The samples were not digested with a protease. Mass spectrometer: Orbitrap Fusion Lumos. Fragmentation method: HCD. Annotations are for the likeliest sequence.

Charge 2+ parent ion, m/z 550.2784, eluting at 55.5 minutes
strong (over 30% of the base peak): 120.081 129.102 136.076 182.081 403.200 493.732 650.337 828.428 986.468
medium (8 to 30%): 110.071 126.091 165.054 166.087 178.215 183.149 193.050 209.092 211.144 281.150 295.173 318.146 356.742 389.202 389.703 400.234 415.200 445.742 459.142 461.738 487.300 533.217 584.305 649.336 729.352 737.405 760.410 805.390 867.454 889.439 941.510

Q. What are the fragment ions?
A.
y_1: 182.081
y_2: 281.150
y_8: 986.468
y_8 2+: 493.732
b_2: 211.144
b_4: 415.200
y_8-CH4SO 2+: 461.738
a_2: 183.149
Imm-F: 120.081
Imm-Y: 136.076

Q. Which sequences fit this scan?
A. IPGM(+15.99)FKEVY [high, 99%]

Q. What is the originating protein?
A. Cytoplasmic aconitate hydratase (ACO1, P21399), residues 605 to 613.

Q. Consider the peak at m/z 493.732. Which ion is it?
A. m/z 493.732 represents y_8 2+, namely the last 8 residues (PGMFKEVY), charge 2+.

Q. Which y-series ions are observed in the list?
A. y1, y2 and y8.